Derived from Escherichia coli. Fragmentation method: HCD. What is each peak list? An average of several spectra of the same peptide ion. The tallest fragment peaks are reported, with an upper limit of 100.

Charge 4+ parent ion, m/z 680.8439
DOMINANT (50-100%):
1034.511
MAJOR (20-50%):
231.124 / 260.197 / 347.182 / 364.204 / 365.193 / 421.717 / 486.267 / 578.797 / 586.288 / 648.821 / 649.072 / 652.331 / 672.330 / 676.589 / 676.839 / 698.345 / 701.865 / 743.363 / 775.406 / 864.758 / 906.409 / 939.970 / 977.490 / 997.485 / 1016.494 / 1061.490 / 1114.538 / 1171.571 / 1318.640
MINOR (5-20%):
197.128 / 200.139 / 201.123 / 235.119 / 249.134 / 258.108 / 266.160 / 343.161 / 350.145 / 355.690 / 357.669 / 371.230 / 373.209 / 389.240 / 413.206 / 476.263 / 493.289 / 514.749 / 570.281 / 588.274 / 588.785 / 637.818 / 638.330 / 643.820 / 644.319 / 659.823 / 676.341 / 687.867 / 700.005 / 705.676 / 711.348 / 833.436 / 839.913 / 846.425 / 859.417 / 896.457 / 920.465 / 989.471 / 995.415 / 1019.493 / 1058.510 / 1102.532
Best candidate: KHNLPHN[+0.9840]SLNFVFHGGSGSTAQEIK (secure)
Mods: deamidation on N7; Molecular formula: C120H182N36O37; Matched intensity: 69%; Bonds covered: 19 of 24; From protein: Fructose-bisphosphate aldolase class 2 (fbaA, P0AB71); Protein's organism: Escherichia coli; Stretches of unproven order: N3-L4, P5-H6, G18-S19, T20-A21, I24-K25
Fragment annotation: internal SL = 201.123 | internal PH = 235.119 | b2-NH3 = 249.134 | internal QE = 258.108 | y2 = 260.197 | b2 = 266.160 | internal PHN[+0.9840] = 350.145 | b6-NH3 2+ = 355.690 | b6 2+ = 364.204 | internal HNL = 365.193 | y3-H2O = 371.230 | y3 = 389.240 | b7-NH3 2+ = 413.206 | b7 2+ = 421.717 | b4-NH3 = 476.263 | b4 = 493.289 | b10-NH3 2+ = 570.281 | b10 2+ = 578.797 | y12 2+ = 586.288 | b11-NH3 2+ = 643.820 | b11-NH3 2+ M+1 = 644.319 | y24 4+ = 648.821 | y24 4+ M+1 = 649.072 | b11 2+ = 652.331 | y13 2+ = 659.823 | prec-H2O 4+ = 676.341 | prec-NH3 4+ = 676.589 | prec-NH3 4+ M+1 = 676.839 | b12 2+ = 701.865 | y21 3+ = 743.363 | b13 2+ = 775.406 | y8 = 833.436 | y16 2+ = 839.913 | y24 3+ = 864.758 | y17 2+ = 896.457 | y9 = 920.465 | y18 2+ = 939.970 | y10 = 977.490 | y19 2+ = 997.485 | b19 2+ = 1016.494 | y11 = 1034.511 | b20-NH3 2+ = 1058.510 | b21 2+ = 1102.532 | y21 2+ = 1114.538 | y12 = 1171.571 | y13 = 1318.640